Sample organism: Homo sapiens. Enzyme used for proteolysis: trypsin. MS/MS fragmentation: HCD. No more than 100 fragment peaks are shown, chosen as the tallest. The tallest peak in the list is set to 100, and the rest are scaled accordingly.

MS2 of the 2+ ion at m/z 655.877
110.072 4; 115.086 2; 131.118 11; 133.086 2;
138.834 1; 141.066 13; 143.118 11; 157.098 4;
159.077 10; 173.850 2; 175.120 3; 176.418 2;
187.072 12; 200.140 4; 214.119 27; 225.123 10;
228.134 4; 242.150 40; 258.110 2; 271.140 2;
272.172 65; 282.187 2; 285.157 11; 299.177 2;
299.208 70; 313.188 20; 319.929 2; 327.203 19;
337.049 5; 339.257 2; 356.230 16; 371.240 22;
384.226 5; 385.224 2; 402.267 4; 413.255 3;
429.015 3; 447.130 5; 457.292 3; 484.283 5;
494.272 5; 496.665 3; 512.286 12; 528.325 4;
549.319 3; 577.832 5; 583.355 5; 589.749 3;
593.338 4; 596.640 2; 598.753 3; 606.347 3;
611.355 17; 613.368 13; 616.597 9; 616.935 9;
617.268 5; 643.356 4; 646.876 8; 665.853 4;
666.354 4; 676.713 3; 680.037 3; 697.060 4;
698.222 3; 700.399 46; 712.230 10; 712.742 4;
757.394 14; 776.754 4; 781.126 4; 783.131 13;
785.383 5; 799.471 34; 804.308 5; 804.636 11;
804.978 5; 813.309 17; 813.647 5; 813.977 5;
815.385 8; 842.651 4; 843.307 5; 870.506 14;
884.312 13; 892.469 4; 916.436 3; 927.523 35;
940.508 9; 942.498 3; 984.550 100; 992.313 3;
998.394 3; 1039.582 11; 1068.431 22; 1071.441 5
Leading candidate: VGGIGGAVSELVPR
Posterior probability: 0.99
PTMs: none | Share of listed intensity explained: 57% | Cleavages seen: 12 of 13 | Species: Homo sapiens | Order taken from the database: E10-L11
Identified fragments:
b2 157.098
y1 175.120
b3 214.119
internal GGI 228.134
y2 272.172
internal GGIG 285.157
a4 299.208
b4 327.203
a5 356.230
y3 371.240
b5 384.226
b7-H2O 494.272
b7 512.286
y11++ 549.319
y12++ 577.832
a8 583.355
b8-H2O 593.338
y13++ 606.347
b8 611.355
y5 613.368
prec-H2O++ 646.876
y6 700.399
y7 799.471
y8 870.506
y9 927.523
b11 940.508
y10 984.550
b12 1039.582